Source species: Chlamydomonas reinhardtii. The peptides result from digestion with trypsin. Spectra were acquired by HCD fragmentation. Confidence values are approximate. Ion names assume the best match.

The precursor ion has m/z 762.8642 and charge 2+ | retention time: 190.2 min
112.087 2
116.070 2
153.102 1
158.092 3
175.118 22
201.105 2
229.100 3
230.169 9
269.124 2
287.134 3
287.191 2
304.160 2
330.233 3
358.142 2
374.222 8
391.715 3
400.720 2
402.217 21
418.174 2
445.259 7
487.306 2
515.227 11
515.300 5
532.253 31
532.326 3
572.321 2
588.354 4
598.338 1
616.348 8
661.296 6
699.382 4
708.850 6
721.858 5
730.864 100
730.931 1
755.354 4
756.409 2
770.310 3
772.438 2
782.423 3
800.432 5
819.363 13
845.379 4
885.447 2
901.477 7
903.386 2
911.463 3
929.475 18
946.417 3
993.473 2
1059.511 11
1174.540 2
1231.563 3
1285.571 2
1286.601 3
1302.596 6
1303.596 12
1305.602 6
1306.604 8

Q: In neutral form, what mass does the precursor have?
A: Neutral mass: 1523.714 Da; formula: (m/z − 1.00728) × 2.

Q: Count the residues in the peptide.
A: Residues: 11.

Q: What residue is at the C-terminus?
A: Arginine, written R.

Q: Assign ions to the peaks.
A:
imm. R-NH3	112.087
y1-NH3	158.092
y1	175.118
cleaved tag	230.169
y2-NH3	287.134
b1	287.191
y2	304.160
int. EPM	358.142
a2	374.222
b2	402.217
y3-NH3	418.174
a3	487.306
y4-NH3	515.227
b3	515.300
y4	532.253
a4	588.354
b4-H2O	598.338
b4	616.348
y5	661.296
b5-CH4SO	699.382
parent-CH4SO++	730.864
b6-CH4SO	800.432
y7-CH4SO	845.379
b7-CH4SO	929.475
b7	993.473
y9-CH4SO	1059.511
y10-CH4SO	1174.540
b10-CH4SO	1286.601

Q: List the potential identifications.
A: [TMT6plex]-GDLTM[Oxidation]TEPMER - secure, 99%

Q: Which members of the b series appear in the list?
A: b1, b2, b3, b4 and b7.

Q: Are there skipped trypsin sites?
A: None present.